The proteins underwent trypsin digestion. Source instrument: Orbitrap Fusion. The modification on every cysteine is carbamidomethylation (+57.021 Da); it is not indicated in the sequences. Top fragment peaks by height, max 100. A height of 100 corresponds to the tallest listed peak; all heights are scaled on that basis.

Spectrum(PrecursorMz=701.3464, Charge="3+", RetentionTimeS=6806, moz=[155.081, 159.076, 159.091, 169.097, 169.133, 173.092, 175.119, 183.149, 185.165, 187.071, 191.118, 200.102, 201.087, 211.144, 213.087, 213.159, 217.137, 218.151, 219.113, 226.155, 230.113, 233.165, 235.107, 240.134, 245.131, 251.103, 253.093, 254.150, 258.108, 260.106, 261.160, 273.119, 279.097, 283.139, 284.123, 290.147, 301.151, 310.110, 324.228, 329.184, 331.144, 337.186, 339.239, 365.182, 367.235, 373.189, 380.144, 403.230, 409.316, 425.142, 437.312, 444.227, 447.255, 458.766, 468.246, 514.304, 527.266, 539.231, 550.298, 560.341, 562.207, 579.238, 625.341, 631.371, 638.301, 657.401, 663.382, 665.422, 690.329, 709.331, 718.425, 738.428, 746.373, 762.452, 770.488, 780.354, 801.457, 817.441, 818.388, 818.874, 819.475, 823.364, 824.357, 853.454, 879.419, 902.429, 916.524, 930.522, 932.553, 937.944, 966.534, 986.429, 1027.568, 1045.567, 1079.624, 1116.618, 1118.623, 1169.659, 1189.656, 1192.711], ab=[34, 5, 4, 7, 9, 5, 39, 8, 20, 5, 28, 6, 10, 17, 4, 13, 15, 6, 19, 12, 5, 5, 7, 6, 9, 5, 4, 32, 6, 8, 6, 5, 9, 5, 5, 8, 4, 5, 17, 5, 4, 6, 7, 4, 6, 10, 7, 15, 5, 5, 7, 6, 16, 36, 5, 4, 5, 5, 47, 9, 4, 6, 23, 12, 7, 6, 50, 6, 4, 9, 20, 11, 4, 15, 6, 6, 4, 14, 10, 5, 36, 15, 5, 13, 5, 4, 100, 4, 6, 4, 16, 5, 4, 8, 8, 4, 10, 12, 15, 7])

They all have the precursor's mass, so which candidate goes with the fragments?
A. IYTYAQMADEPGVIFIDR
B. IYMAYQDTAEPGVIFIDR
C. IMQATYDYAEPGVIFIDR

(C)

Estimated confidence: 99%
Assignments: 175.119 = y1+, 217.137 = a2+, 245.131 = b2+, 254.150 = internal PGV, 273.119 = y2-NH3+, 283.139 = internal QAT-H2O, 284.123 = internal EPG, 290.147 = y2+, 301.151 = internal QAT, 331.144 = internal MQA, 367.235 = internal PGVI, 373.189 = b3+, 380.144 = internal TYD, 403.230 = y3+, 444.227 = b4+, 458.766 = y8++, 514.304 = internal PGVIF, 527.266 = b5-H2O+, 550.298 = y4+, 663.382 = y5+, 690.329 = b6-H2O+, 762.452 = y6+, 801.457 = y7-H2O+, 819.475 = y7+, 823.364 = b7+, 916.524 = y8+, 986.429 = b8+, 1045.567 = y9+
Another precursor seems to contribute: FAASGWHVIEIDGHDPAAIDAALTQAK [z=4] - 218.151 = y2+, 219.113 = b2+, 447.255 = y4+, 560.341 = y5+, 817.441 = y8+, 930.522 = y9+, 1169.659 = y12+